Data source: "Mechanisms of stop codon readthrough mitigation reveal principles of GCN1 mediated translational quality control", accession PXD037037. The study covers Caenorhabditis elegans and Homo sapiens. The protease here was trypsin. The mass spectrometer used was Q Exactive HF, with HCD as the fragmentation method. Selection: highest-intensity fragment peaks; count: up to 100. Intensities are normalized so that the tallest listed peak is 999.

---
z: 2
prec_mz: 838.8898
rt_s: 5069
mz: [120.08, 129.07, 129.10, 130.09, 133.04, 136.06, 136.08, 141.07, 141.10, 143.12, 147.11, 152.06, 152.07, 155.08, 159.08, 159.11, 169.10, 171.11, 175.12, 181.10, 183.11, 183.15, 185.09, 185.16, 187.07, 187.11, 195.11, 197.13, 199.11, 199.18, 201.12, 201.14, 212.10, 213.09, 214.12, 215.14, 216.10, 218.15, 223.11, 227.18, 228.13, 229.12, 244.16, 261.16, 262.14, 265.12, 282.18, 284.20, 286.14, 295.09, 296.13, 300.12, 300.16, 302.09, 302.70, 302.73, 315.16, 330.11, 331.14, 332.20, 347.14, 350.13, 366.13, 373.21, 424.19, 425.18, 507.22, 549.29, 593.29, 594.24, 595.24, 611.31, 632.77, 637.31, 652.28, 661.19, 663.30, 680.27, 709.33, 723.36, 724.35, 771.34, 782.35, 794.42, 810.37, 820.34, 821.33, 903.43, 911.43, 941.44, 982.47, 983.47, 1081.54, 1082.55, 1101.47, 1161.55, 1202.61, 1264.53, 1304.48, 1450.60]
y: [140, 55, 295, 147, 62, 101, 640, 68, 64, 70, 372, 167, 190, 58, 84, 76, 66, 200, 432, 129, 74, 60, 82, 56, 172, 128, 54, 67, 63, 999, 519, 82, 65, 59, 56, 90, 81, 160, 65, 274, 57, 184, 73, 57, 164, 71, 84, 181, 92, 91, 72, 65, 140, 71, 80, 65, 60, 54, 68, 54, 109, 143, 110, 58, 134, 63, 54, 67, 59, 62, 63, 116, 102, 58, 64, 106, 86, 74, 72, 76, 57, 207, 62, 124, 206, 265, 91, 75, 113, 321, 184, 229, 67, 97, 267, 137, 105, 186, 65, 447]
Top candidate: IIGEYC[Carbamidomethyl]GLC[Carbamidomethyl]K[Carboxymethyl]YDK
Conf.: more likely than not
Other possibilities: -
Observed mass: 1675.765 Da
Assigned peaks:
129.10 → y1-H2O
130.09 → y1-NH3
133.04 → imm(C(cam))
136.08 → imm(Y)
147.11 → y1
199.18 → a2
227.18 → b2
262.14 → y2
284.20 → b3
300.16 → internal IGE
331.14 → internal C[Carbamidomethyl]GL
350.13 → internal GEY
593.29 → y4-H2O
611.31 → y4
632.77 → y9++
771.34 → y5
782.35 → y12++
941.44 → y7
1101.47 → y8
1264.53 → y9
1450.60 → y11